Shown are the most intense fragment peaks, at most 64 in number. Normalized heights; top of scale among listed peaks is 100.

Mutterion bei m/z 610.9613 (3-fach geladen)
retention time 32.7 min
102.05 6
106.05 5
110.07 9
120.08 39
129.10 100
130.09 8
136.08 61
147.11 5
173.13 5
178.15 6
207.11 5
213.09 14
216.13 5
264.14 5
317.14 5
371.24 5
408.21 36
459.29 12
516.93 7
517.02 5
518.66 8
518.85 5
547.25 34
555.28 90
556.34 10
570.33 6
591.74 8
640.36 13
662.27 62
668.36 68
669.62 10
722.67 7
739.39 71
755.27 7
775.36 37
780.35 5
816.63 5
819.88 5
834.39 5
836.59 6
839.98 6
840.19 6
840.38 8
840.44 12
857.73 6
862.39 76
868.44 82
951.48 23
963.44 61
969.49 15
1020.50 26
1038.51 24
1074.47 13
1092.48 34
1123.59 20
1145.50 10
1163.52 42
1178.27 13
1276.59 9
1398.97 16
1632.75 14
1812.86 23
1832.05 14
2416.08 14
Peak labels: 547.25 -> y4, 662.27 -> y5, 775.36 -> y6, 862.39 -> y7, 963.44 -> y8, 1092.48 -> y9, 1163.52 -> y10, 1276.59 -> y11, 408.21 -> b3, 555.28 -> b4, 668.36 -> b5, 739.39 -> b6, 868.44 -> b7, 969.49 -> b8, 1074.47 -> y9-18, 1145.50 -> y10-18, 951.48 -> b8-18, 1038.51 -> b9-18, 640.36 -> a5, 840.44 -> a7, 102.05 -> Imm-E, 110.07 -> Imm-H, 120.08 -> Imm-F
Hits: {"RNHFLAETSIDNREE": "high"}
Molecular formula: C76H119N25O28; Monoisotopic mass: 1829.8656 Da; Intensity explained: 63%; Source protein: Phospholipid-transporting ATPase (ATP10D, A0A3Q1M6H4); Protein's organism: Bos taurus; Measured neutral mass: 1829.862 Da

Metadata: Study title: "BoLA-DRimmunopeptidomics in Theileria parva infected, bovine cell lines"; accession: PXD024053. The sample originates from Bos taurus. Protease digestion: not performed.